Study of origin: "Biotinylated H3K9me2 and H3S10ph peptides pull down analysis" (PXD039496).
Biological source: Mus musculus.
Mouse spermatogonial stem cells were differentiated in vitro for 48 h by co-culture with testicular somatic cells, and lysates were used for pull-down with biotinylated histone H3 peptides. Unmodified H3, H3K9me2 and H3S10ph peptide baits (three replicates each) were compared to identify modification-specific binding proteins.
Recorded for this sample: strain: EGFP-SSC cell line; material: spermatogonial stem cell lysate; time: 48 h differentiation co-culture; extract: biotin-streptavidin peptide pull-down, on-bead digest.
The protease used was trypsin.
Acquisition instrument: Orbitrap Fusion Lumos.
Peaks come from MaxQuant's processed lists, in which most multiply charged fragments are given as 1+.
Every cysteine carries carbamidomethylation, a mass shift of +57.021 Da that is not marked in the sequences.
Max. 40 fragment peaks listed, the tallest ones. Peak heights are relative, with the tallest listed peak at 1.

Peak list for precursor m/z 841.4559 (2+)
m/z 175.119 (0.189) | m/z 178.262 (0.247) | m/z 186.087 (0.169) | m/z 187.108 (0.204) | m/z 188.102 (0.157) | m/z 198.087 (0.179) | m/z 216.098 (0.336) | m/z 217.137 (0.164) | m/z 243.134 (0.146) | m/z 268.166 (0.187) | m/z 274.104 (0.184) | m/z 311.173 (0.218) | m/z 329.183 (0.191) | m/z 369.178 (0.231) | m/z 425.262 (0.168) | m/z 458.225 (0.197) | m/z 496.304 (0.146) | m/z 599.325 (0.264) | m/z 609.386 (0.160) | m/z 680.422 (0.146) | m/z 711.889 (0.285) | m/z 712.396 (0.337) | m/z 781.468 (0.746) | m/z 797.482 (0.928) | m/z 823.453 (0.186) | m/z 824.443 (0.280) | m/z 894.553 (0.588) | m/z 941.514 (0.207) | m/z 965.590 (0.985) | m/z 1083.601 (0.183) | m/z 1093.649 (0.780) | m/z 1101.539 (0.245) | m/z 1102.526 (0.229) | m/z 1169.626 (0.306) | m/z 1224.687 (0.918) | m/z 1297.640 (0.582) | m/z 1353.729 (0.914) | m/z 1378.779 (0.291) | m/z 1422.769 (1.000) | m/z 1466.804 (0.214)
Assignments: y1 +R = 175.12, y3 +HL = 425.26, y4 +A = 496.30, y5 +L = 609.39, y6 +A = 680.42, y7 +T = 781.47, y8 +I = 894.55, y9 +A = 965.59, y10 +Q = 1093.65, y11 +M = 1224.69, y12 +E = 1353.73, y13 +I = 1466.80, b2 +NT = 216.10, b3 +I = 329.18, b4 +E = 458.23, b2-H2O = 198.09, b3-H2O = 311.17, a2 = 188.10, internal IE = 243.13
Best match: NTIEMQAITALAHLR - secure
Modifications: none | Mass error: -0.5 ppm | Backbone bonds with an ion: 12 of 14 | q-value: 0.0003 | Neutral mass: 1680.897 Da